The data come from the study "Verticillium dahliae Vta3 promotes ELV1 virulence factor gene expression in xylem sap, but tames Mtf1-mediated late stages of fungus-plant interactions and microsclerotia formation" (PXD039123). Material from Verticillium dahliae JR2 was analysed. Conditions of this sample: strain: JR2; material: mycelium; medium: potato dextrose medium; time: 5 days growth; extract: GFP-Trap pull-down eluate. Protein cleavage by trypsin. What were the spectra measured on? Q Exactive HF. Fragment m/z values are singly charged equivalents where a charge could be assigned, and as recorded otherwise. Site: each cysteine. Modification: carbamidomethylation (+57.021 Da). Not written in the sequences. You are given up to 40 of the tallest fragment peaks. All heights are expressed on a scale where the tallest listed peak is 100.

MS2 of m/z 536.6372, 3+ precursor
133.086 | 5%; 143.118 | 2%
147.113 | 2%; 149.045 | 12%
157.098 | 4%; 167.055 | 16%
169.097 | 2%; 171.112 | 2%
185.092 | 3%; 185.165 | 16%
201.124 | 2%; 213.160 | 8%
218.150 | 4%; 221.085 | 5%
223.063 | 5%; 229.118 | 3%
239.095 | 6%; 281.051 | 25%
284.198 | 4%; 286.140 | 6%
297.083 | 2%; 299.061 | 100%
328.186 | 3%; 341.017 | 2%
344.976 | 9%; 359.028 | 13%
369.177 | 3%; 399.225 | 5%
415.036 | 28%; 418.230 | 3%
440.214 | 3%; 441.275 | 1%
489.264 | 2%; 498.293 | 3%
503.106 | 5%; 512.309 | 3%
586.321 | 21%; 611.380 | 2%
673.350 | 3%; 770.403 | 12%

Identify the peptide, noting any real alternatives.
#1 VLAVDLLNPSPAAEAK (0.99)

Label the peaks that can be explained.
147.113: y1; 185.165: a2; 201.124: y2-NH3; 213.160: b2; 218.150: y2; 284.198: b3; 286.140: int. AVD; 328.186: int. VDL; 369.177: int. PAAE; 399.225: int. LAVD; 418.230: y4; 440.214: int. PAAEA; 441.275: int. VDLL; 489.264: y5; 498.293: b5; 586.321: y6; 611.380: b6; 673.350: y7; 770.403: y8